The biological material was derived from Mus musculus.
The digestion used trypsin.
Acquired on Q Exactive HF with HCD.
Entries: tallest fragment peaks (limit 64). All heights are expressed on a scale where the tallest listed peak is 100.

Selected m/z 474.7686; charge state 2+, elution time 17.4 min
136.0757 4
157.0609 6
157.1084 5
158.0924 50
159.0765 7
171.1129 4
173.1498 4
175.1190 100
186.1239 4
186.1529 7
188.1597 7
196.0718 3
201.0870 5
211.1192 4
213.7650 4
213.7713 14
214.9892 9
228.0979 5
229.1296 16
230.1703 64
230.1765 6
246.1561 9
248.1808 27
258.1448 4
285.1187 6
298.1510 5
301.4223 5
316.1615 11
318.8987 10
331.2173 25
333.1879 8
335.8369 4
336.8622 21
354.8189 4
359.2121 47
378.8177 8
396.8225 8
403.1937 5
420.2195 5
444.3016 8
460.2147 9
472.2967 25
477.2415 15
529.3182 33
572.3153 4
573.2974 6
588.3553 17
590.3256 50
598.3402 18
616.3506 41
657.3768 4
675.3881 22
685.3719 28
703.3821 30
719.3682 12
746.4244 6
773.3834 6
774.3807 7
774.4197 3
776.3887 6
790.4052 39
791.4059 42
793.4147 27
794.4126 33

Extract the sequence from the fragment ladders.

The neutral mass of the precursor (m/z 474.7686, 2+) is 947.523 Da.

y series, read from the C-terminus, starting from water plus a proton (19.018):
y1 175.1190: +156.1012 = R
y2 246.1561: +71.0371 = A
y3 333.1879: +87.0318 = S
y4 420.2195: +87.0316 = S
y5 477.2415: +57.0220 = G
y6 590.3256: +113.0841 = L/I
End of the y ladder to MH+: 358.20 = E with the terminal +229.16

b fragments, read from the N-terminus, starting with one proton (1.007):
b1 359.2121: +358.2048 = E with the terminal +229.16
b2 472.2967: +113.0846 = L/I
b3 529.3182: +57.0215 = G
b4 616.3506: +87.0324 = S
b5 703.3821: +87.0315 = S
b6 774.4197: +71.0376 = A
How far from the last b ion to MH+ minus water? 156.10 = R

matched_peptide = [+229.1629]-ELGSSAR; calculated_mass = 947.524 Da. The masses do not tell L from I, so that choice is not read from the ladders.

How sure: near certain
Fragment assignments: 157.1084 = y1-H2O; 158.0924 = y1-NH3; 159.0765 = int(SA); 171.1129 = int(LG); 175.1190 = y1; 229.1296 = y2-NH3; 230.1703 = tag ion; 246.1561 = y2; 258.1448 = int(LGS); 316.1615 = y3-NH3; 331.2173 = a1; 333.1879 = y3; 359.2121 = b1; 403.1937 = y4-NH3; 420.2195 = y4; 444.3016 = a2; 460.2147 = y5-NH3; 472.2967 = b2; 477.2415 = y5; 529.3182 = b3; 572.3153 = y6-H2O; 573.2974 = y6-NH3; 588.3553 = a4; 590.3256 = y6; 598.3402 = b4-H2O; 616.3506 = b4; 675.3881 = a5; 685.3719 = b5-H2O; 703.3821 = b5; 746.4244 = a6; 774.4197 = b6